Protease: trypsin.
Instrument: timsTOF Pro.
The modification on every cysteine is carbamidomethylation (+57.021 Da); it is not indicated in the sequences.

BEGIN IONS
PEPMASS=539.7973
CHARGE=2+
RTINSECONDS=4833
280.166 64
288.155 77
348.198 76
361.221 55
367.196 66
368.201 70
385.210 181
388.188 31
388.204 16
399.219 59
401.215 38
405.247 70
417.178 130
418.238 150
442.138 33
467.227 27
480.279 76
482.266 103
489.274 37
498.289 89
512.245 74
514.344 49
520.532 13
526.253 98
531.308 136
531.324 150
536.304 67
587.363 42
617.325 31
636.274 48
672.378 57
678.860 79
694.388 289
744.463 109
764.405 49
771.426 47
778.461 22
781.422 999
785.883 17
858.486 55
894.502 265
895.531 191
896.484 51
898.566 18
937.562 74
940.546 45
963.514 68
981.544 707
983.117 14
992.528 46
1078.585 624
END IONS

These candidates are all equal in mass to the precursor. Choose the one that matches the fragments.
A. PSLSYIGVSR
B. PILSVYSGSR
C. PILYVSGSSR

A
The number of matched b and y ions is 8 for A, 1 for B and 1 for C.

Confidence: 0.99
Annotated peaks: 781.422 y7; 981.544 y9; 1078.585 p; 694.388 y6; 894.502 y8; 385.210 b4; 418.238 y4; 531.324 y5; 482.266 y9-H2O++; 288.155 internal SLS; 963.514 y9-H2O; 367.196 b4-H2O; 280.166 b3-H2O; 361.221 y3; 764.405 y7-NH3; 401.215 y4-NH3